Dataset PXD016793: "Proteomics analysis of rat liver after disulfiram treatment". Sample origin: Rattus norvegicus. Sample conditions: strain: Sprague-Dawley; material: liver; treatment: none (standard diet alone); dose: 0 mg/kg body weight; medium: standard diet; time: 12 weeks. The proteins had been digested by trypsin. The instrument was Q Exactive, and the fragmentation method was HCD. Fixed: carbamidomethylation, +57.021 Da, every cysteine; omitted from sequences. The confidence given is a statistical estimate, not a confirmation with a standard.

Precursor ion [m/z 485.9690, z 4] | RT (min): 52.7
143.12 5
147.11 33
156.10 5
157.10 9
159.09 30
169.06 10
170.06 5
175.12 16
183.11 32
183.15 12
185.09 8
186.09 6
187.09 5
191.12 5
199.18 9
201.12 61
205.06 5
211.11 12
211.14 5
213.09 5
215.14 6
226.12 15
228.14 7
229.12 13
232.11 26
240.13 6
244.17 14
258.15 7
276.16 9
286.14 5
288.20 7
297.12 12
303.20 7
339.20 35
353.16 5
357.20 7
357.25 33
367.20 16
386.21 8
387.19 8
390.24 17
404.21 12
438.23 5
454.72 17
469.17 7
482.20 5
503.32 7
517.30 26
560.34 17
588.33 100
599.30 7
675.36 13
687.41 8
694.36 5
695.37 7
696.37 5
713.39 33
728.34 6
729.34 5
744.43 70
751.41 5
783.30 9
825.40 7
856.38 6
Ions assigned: 147.11 y1 | 159.09 imm W | 244.17 y2 | 353.16 b3 | 357.20 y6 2+ | 482.20 b4 | 695.37 y6-H2O | 696.37 y6-NH3 | 713.39 y6 | 783.30 b7
Call: TNHEADDWCVPSREPK (probable)
PTMs: only the fixed ones; Molecular formula: C81H121N25O29S; Calculated mass: 1939.8483 Da; Explained intensity: 16%; Protein: [Pyruvate dehydrogenase (acetyl-transferring)] kinase isozyme 1, mitochondrial (Pdk1, Q63065); Order not shown by the fragments: T1-H3, A5-D7, W8-V10, P11-E14